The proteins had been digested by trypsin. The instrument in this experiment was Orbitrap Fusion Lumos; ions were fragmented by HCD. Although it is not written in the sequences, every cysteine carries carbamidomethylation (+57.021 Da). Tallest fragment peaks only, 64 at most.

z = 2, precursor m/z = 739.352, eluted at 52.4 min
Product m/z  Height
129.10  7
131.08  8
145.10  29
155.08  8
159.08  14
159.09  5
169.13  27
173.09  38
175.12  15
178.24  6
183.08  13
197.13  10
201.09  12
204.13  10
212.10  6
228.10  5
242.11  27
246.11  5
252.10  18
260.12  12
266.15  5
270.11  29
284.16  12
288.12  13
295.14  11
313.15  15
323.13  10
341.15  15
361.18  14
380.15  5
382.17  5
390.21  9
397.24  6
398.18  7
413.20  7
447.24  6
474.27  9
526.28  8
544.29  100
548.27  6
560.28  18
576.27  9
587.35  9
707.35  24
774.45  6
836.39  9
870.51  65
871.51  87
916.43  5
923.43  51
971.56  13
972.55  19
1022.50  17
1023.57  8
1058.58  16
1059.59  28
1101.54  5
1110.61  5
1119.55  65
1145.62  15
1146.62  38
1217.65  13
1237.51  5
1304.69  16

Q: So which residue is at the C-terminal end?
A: K (lysine).

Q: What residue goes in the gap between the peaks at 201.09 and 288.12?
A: The difference is 87.03, which corresponds to serine (S), residue mass 87.03.

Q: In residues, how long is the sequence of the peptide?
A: The peptide has 14 residues.

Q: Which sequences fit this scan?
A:
* EASAPVSEYPGWGK (firm)

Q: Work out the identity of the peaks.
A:
ion	m/z
y1-H2O	129.10
internal-AS-CO	131.08
internal-PG	155.08
internal-AS	159.08
immonium W	159.09
internal-PV-CO	169.13
a2	173.09
b2-H2O	183.08
internal-PV	197.13
b2	201.09
y2	204.13
a3	260.12
internal-PVS-H2O	266.15
b3-H2O	270.11
internal-PVS	284.16
b3	288.12
b4-H2O	341.15
internal-SEY	380.15
y3	390.21
internal-PVSE	413.20
y4	447.24
y5	544.29
y10²⁺	560.28
internal-PVSEY	576.27
y6	707.35
y8	923.43
y9	1022.50
y10-H2O	1101.54
y10	1119.55

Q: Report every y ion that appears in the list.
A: y2, y3, y4, y5, y6, y8, y9 and y10.

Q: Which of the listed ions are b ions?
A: b2 and b3.

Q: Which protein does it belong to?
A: Corrinoid/iron-sulfur protein small subunit (acsD, Q07341), residues 262 to 275.